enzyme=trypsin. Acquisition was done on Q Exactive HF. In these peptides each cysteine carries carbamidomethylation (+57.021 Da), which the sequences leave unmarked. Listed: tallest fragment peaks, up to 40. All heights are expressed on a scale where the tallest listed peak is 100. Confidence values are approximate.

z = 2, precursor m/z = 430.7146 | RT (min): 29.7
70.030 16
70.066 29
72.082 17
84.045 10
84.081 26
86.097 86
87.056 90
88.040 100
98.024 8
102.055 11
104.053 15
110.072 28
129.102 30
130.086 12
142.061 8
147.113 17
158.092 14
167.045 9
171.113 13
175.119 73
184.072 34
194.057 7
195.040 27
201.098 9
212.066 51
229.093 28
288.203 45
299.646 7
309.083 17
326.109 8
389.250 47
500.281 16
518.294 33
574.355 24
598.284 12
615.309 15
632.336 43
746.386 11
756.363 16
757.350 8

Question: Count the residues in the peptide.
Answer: 7 residues.

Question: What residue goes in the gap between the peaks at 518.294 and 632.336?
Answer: Observed difference: 114.042. Matching residue: asparagine (N). Residue mass: 114.043.

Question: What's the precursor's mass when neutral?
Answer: The expression (m/z − 1.00728) × 2 evaluates to 859.415 Da.

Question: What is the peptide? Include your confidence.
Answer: NNNETLR
Chance of being right: 0.99

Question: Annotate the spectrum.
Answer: 84.045: immonium E-18 | 86.097: immonium L/I | 87.056: a1 | 102.055: immonium E | 158.092: y1-17 | 175.119: y1 | 201.098: a2 | 212.066: b2-17 | 229.093: b2 | 288.203: y2 | 326.109: b3-17 | 389.250: y3 | 500.281: y4-18 | 518.294: y4 | 615.309: y5-17 | 632.336: y5 | 746.386: y6